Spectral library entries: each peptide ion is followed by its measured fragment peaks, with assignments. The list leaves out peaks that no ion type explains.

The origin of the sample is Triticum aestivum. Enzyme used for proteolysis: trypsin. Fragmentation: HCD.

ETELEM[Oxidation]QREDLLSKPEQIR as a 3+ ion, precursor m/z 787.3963
175.120=14 y1;203.103=13 a2
213.087=17 b2-18;216.135=19 internal SK
231.098=11 b2;321.683=7 y5^2+
342.130=16 b3-18;360.141=9 b3
385.730=6 y6^2+;416.262=6 y3
429.245=5 y7^2+;542.332=7 y9^2+
642.358=100 y5;766.069=9 precursor-64^3+
770.458=13 y6;781.400=6 precursor-18^3+
847.962=7 y14-64^2+;857.486=41 y7
879.966=6 y14^2+;880.468=7 y14^2+ M+1
912.486=16 y15-64^2+;944.485=11 y15^2+
969.028=15 y16-64^2+;970.565=13 y8
1001.029=10 y16^2+;1033.551=14 y17-64^2+
1065.557=10 y17^2+;1083.660=6 y9
1213.538=6 b10-64;1259.521=7 b10-18
1277.536=8 b10;1390.613=5 b11
P(correct): 0.99